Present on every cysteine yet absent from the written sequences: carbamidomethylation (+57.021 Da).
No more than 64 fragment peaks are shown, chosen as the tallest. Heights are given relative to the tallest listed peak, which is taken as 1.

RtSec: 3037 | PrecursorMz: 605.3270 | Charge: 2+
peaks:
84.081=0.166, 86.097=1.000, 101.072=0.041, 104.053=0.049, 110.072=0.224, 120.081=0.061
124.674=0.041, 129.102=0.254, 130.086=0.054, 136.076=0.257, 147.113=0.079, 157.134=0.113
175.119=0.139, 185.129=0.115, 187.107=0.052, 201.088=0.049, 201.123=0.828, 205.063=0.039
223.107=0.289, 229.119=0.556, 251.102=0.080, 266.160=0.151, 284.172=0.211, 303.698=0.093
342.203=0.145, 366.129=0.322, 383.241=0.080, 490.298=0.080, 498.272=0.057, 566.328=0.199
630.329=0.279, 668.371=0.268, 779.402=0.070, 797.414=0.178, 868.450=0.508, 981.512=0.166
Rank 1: DIIAEGLDVHK
Estimated probability: 99%
Mods: none
Formula: C53H88N14O18
Precursor error: -0.5 ppm
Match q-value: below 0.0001
Protein's organism: Streptococcus mutans
Residues whose order the peaks leave open: D1-I2, G6-L7
What each peak is:
86.097: Imm-L/I
201.123: a2
229.119: b2
868.450: y8
668.371: y6
129.102: y1-18
110.072: Imm-H
284.172: y2
797.414: y7
84.081: Imm-K-17
266.160: y2-18
342.203: b3
185.129: IA internal
157.134: IA-28 internal
383.241: y3
147.113: y1
779.402: y7-18
498.272: y4
130.086: y1-17
201.088: AE internal

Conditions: Sample species: Streptococcus mutans serotype C. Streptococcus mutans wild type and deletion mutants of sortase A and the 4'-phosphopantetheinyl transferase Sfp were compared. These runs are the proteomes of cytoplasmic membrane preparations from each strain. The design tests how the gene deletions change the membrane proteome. Conditions of this sample: material: cytoplasmic membrane; medium: Terleckyj defined medium; genotype: srtA deletion. Digest: trypsin. The instrument used was Q Exactive HF.